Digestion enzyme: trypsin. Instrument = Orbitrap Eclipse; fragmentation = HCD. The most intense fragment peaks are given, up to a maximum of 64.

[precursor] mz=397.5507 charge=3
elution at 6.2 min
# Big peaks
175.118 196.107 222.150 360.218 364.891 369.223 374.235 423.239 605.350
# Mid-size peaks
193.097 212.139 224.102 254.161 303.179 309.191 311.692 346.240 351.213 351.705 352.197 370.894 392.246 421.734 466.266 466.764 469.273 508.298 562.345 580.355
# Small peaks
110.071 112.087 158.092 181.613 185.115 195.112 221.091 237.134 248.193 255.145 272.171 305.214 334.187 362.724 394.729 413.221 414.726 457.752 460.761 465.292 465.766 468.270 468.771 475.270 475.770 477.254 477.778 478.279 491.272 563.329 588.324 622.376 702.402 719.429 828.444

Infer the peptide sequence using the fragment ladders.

The neutral mass of the precursor (m/z 397.5507, 3+) is 1189.630 Da.

y series, C-terminal end first, starting from the mass of water plus a proton (19.018):
y1 175.118: +156.100 = R
y2 272.171: +97.053 = P
y3 369.223: +97.052 = P
y5 622.376: +253.153 = a gap that fits P + R (order open)
y6 719.429: +97.053 = P
What remains between the final y ion and the whole peptide (MH+)? 471.21 = S(+79.97) with the terminal +304.21

Putting the steps together: (+304.21)-S(+79.97)P<gap 253.153>PPR. This is not a full sequence.

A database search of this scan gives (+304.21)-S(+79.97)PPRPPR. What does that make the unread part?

- PR: calculated 253.154, observed 253.153
Peptide mass: 1189.629 Da (calculated).

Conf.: 0.99
Assignments: 112.087 = imm(R-NH3); 158.092 = y1-NH3; 175.118 = y1; 185.115 = y3 2+; 195.112 = PP internal; 254.161 = y2-H2O; 255.145 = y2-NH3; 272.171 = y2; 303.179 = y5-NH3 2+; 305.214 = tag ion; 311.692 = y5 2+; 351.213 = y3-H2O; 351.705 = y6-NH3 2+; 352.197 = y3-NH3; 360.218 = y6 2+; 362.724 = b4-H3PO4 2+; 364.891 = precursor-H3PO4 3+; 369.223 = y3; 508.298 = y4-NH3; 605.350 = y5-NH3; 622.376 = y5; 702.402 = y6-NH3; 719.429 = y6